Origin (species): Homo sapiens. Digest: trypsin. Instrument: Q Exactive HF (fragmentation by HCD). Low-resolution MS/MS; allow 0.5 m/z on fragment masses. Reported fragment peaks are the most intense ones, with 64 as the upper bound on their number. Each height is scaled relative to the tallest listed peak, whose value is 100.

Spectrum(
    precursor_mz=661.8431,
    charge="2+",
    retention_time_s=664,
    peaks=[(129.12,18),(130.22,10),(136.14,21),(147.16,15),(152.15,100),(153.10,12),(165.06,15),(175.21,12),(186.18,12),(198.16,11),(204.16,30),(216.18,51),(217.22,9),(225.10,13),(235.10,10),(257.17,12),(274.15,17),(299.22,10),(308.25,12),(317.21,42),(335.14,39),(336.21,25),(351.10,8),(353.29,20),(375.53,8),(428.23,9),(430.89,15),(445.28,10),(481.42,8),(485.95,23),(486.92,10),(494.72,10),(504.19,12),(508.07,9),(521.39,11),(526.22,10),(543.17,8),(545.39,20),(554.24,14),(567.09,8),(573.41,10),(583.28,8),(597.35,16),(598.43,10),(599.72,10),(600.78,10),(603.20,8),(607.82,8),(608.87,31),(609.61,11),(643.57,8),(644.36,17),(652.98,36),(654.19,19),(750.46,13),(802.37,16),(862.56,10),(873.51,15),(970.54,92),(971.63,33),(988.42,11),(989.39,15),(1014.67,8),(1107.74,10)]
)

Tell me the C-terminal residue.
K (lysine).

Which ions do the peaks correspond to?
[(147.16, "y1"), (204.16, "y2"), (317.21, "y3"), (445.28, "y4"), (573.41, "y5"), (802.37, "y7"), (873.51, "y8"), (970.54, "y9"), (485.95, "y9(2+)"), (1107.74, "y10"), (216.18, "b2"), (353.29, "b3"), (521.39, "b5"), (750.46, "b7"), (375.53, "b7(2+)"), (129.12, "y1-H2O"), (186.18, "y2-H2O"), (299.22, "y3-H2O"), (198.16, "b2-H2O"), (335.14, "b3-H2O"), (504.19, "b5-NH3"), (988.42, "b9-H2O"), (989.39, "b9-NH3"), (428.23, "y4-NH3 or y8-H2O(2+)"), (652.98, "precursor-H2O(2+)"), (971.63, "y9 13C")]

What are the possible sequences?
{"QSHPATQQQLGK": "confident, 99%"}

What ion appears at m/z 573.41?
That's y5 at m/z 573.41, in other words the last 5 residues (QQLGK), charge 1+.